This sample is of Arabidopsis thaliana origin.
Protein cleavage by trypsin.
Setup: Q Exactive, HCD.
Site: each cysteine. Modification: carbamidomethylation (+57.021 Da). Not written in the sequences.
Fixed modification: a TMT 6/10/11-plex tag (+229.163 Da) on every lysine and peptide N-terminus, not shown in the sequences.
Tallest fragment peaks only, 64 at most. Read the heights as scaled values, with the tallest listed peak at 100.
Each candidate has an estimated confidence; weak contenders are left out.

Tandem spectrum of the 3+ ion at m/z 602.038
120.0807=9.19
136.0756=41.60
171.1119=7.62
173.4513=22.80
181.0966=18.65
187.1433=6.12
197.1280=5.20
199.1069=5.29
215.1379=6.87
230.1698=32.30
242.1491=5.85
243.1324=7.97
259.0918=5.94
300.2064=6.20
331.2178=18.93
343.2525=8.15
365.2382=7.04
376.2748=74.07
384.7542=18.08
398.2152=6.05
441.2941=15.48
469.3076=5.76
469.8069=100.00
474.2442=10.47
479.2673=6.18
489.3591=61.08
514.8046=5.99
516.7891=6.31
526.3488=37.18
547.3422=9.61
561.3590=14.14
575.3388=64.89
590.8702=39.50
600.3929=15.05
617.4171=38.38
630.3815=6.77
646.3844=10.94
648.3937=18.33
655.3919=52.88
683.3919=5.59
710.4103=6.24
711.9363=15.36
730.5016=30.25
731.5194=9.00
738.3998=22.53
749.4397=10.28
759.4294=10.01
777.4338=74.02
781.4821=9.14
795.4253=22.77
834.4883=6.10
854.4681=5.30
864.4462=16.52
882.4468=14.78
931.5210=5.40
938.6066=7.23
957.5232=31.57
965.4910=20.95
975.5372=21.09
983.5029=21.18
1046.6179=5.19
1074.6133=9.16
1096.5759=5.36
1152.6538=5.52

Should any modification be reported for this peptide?
No modification to report.

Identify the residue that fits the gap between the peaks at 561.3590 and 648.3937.
The gap equals 87.0347 and corresponds to serine (S), which has a residue mass of 87.0320.

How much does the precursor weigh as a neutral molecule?
(m/z − 1.00728) × 3 = 1803.092 Da.

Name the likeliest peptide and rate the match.
IFASEPTVLQLK
Confidence in the match: very high
Runners-up: n/a

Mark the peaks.
* 120.0807 = imm. F
* 230.1698 = cleaved tag
* 343.2525 = b1
* 376.2748 = y1
* 489.3591 = y2
* 561.3590 = b3
* 600.3929 = y3-NH3
* 617.4171 = y3
* 630.3815 = b4-H2O
* 648.3937 = b4
* 730.5016 = y4
* 749.4397 = a5
* 759.4294 = b5-H2O
* 777.4338 = b5
* 957.5232 = b7-H2O
* 975.5372 = b7

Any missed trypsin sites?
No missed cleavages.

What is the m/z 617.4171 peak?
The peak at m/z 617.4171 is assigned to y3, which represents the last 3 residues (QLK), charge 1+.

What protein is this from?
Serine/threonine-protein phosphatase BSL2 (BSL2, Q9SJF0), residues 701 to 712; number of other genes with the same peptide: 2.